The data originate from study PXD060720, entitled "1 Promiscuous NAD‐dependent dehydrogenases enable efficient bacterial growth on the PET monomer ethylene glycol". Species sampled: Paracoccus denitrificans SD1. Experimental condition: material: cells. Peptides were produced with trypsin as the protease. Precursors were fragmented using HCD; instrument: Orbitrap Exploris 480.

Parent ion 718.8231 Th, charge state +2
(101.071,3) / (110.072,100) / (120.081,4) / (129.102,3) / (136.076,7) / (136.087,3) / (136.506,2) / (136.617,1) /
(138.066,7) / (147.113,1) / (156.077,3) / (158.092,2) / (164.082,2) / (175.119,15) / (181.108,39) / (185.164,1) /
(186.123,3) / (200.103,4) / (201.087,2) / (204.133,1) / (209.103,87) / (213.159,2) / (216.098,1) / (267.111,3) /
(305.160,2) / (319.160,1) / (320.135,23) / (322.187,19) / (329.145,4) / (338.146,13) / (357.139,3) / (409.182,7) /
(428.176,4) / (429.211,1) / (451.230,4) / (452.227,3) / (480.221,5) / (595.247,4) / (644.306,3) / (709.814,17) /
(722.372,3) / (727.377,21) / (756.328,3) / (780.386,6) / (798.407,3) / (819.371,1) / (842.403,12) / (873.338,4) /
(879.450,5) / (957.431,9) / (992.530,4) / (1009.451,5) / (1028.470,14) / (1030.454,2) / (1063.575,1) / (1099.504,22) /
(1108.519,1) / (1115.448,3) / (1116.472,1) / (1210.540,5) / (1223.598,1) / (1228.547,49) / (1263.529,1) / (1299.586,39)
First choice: HAEAADDYLEFR
Conf.: 99%
Elemental formula: C63H89N17O22
Calculated monoisotopic mass: 1435.6368 Da
Precursor mass error: -3.6 ppm
Matched intensity: 84%
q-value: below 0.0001
Protein: Pyruvate dehydrogenase complex repressor (Pden_4400, A1BAC0)
Taxon: Paracoccus denitrificans
Observed mass: 1435.632 Da
Order taken from the database: none
Fragment matches: 110.072: Imm-H, 120.081: Imm-F, 136.076: Imm-Y, 158.092: y1-NH3, 175.119: y1, 181.108: a2, 201.087: AE internal, 209.103: b2, 305.160: y2-NH3, 320.135: b3-H2O, 322.187: y2, 338.146: b3, 409.182: b4, 451.230: y3, 452.227: a5, 480.221: b5, 595.247: b6, 709.814: prec-H2O^2, 727.377: y5, 842.403: y6, 873.338: b8, 957.431: y7, 1028.470: y8, 1099.504: y9, 1210.540: y10-H2O, 1228.547: y10, 1299.586: y11